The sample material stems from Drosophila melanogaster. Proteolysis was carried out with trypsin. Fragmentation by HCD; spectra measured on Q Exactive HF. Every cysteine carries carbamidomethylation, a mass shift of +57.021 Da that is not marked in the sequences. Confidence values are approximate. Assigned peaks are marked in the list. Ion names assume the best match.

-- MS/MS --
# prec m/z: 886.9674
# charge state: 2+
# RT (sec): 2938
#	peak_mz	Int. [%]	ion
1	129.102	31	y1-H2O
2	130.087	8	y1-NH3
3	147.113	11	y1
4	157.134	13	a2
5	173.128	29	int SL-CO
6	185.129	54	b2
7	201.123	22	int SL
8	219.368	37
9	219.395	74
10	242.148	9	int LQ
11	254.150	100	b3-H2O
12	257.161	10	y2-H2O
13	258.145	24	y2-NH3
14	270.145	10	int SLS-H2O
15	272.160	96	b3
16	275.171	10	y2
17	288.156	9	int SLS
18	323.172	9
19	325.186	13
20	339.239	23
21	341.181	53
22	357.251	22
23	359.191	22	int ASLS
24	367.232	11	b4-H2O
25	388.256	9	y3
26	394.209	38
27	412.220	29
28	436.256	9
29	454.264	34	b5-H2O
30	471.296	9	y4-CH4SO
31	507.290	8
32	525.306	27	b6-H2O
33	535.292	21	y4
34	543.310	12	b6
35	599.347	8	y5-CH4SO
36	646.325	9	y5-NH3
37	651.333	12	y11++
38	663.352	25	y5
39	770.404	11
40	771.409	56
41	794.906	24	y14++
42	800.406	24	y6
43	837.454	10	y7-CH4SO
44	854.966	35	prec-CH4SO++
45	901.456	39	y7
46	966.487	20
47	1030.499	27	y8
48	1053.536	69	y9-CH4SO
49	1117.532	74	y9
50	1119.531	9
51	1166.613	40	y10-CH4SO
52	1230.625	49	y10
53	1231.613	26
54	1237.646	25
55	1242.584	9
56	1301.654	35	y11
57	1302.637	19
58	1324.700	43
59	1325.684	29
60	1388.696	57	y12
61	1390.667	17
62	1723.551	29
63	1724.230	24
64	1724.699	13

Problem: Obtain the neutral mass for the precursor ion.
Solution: It is 1771.920 Da, since (m/z − 1.00728) × 2 gives that value.

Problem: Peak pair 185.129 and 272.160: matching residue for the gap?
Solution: The interval measures 87.031 and matches serine (S), residue mass 87.032.

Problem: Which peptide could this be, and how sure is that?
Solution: IASLSALSETHQM(+15.99)LQK
Match confidence: 0.99
Also possible: -

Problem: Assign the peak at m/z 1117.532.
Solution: m/z 1117.532 is y9: the last 9 residues (SETHQMLQK), charge 1+.